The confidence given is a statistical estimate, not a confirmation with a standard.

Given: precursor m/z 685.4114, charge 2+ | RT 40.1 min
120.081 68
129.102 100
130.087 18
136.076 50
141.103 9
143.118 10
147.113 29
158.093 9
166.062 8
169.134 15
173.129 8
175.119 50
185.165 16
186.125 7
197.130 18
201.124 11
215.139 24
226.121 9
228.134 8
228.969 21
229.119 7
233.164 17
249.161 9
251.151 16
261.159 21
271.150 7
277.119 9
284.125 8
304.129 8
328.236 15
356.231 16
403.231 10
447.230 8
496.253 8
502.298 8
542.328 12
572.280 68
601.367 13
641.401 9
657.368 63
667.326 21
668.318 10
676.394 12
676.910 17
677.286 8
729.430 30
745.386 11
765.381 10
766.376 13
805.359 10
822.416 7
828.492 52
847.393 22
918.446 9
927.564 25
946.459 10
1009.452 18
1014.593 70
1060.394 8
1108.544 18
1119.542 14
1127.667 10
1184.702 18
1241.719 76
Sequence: KGGLSVVQVVVER (99%)
Error: -0.5 ppm | Intensity explained: 34% | Backbone bonds with an ion: 11 of 12 | Neutral mass: 1368.808 Da | Stretches of unproven order: V11-E12
Matched peaks:
120.081 68 ?
129.102 100 ?
130.087 18 ?
136.076 50 ?
141.103 9 ?
143.118 10 ?
147.113 29 ?
158.093 9 y(1)-NH3
166.062 8 ?
169.134 15 ?
173.129 8 ?
175.119 50 y(1)
185.165 16 ?
186.125 7 b(2)
197.130 18 ?
201.124 11 ?
215.139 24 ?
226.121 9 b(3)-NH3
228.134 8 internal-GGL
228.969 21 ?
229.119 7 ?
233.164 17 ?
249.161 9 ?
251.151 16 ?
261.159 21 ?
271.150 7 ?
277.119 9 ?
284.125 8 ?
304.129 8 ?
328.236 15 a(4)
356.231 16 b(4)
403.231 10 y(3)
447.230 8 ?
496.253 8 ?
502.298 8 y(4)
542.328 12 b(6)
572.280 68 ?
601.367 13 y(5)
641.401 9 b(7)
657.368 63 ?
667.326 21 ?
668.318 10 ?
676.394 12 ?
676.910 17 ?
677.286 8 ?
729.430 30 y(6)
745.386 11 ?
765.381 10 ?
766.376 13 ?
805.359 10 ?
822.416 7 ?
828.492 52 y(7)
847.393 22 ?
918.446 9 ?
927.564 25 y(8)
946.459 10 ?
1009.452 18 ?
1014.593 70 y(9)
1060.394 8 ?
1108.544 18 ?
1119.542 14 ?
1127.667 10 y(10)
1184.702 18 y(11)
1241.719 76 y(12)

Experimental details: Protein digestion was performed with trypsin. Acquired on Orbitrap Exploris 480 with HCD.